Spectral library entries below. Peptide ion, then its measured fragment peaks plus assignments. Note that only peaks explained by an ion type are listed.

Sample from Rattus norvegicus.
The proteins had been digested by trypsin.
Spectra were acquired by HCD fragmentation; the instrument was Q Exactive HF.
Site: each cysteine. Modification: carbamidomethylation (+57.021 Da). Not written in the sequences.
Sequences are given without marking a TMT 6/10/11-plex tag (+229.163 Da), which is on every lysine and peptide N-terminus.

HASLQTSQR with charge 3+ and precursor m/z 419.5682
101.071 389 imm Q
110.072 351 imm H
112.087 100 imm R-NH3
158.092 131 y1-NH3
175.119 740 y1
184.119 118 b1²⁺
219.637 178 b2²⁺
230.171 324 cleaved tag
254.148 522 b3-H2O²⁺
263.153 506 b3²⁺
286.151 103 y2-NH3
301.159 103 y5-H2O²⁺
367.229 605 b1
390.210 394 y3
438.267 353 b2
491.258 999 y4
507.289 369 b3-H2O
525.299 981 b3
601.304 153 y5-H2O
602.291 545 y5-NH3
610.388 108 a4
619.317 614 y5
638.387 285 b4
732.401 150 y6
Estimated confidence: 0.99